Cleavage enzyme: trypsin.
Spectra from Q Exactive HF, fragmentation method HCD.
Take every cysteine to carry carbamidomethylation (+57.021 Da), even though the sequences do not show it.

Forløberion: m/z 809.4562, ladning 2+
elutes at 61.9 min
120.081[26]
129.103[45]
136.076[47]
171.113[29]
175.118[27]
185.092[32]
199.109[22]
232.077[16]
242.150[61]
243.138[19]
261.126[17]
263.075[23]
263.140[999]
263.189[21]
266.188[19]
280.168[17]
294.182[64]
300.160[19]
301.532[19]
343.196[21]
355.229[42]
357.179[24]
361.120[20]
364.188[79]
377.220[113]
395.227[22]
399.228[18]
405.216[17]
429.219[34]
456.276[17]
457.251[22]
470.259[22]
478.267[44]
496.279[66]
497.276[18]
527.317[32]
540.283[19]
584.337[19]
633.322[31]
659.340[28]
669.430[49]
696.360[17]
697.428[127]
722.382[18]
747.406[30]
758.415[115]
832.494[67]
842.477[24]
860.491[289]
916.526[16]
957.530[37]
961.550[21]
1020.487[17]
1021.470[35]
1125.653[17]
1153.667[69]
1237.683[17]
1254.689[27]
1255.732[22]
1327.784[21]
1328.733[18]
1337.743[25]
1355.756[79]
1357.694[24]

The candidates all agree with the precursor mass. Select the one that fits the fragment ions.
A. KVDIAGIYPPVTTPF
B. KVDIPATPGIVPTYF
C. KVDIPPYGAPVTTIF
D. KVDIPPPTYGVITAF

A, that is, KVDIAGIYPPVTTPF. Ion types: b and y; matched: 13 for A, 2 for B, 2 for C and 2 for D.

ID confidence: high, 99%
Assignments:
| m/z | ion |
|---|---|
| 263.14 | y2 |
| 364.19 | y3 |
| 758.42 | y7 |
| 343.20 | b3 |
| 456.28 | b4 |
| 527.32 | b5 |
| 584.34 | b6 |
| 697.43 | b7 |
| 860.49 | b8 |
| 957.53 | b9 |
| 1153.67 | b11 |
| 1254.69 | b12 |
| 1355.76 | b13 |
| 842.48 | b8-H2O |
| 470.26 | b9-H2O^2 |
| 1237.68 | b12-NH3 |
| 1337.74 | b13-H2O |
| 669.43 | a7 |
| 832.49 | a8 |
| 171.11 | internal GI |
| 199.11 | internal TP |
| 242.15 | internal IAG |
| 261.13 | internal YP |
| 294.18 | internal PPV |
| 357.18 | internal DIAG |
| 395.23 | internal PPVT |
| 405.22 | internal AGIY |
| 496.28 | internal PPVTT |
| 120.08 | F immonium |
| 136.08 | Y immonium |